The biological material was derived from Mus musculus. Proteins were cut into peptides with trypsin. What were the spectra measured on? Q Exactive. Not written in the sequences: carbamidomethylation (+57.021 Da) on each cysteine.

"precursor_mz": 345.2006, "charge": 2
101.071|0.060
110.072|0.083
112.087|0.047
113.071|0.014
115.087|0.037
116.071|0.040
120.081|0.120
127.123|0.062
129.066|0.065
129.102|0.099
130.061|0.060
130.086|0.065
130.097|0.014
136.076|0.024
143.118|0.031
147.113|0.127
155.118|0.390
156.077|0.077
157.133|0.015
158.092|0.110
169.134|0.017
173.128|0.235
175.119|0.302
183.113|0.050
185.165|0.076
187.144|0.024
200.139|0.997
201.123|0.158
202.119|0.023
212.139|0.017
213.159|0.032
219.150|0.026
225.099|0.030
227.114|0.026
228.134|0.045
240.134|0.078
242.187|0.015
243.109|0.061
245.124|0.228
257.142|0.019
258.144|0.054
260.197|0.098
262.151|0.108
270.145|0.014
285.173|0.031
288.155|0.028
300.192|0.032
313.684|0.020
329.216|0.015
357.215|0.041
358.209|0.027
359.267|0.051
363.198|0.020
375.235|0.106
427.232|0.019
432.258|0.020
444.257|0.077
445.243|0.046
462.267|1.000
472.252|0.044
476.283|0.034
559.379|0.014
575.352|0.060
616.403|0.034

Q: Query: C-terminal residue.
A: Residue: arginine (R).

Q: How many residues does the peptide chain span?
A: 7 residues in total.

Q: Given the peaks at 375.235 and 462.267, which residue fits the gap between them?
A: The difference is 87.032, which corresponds to serine (S), residue mass 87.032.

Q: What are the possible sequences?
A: GGISVTR, probability 85%

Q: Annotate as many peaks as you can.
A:
175.119	y1
375.235	y3
462.267	y4
575.352	y5
228.134	b3
158.092	y1-NH3
358.209	y3-NH3
444.257	y4-H2O
445.243	y4-NH3
200.139	a3
173.128	int(IS-CO)
183.113	int(IS-H2O)
201.123	int(IS)
240.134	int(GIS-H2O)
258.144	int(GIS)
270.145	int(SVT-H2O)
288.155	int(SVT)
300.192	int(ISV)
357.215	int(GISV)
112.087	imm. R-NH3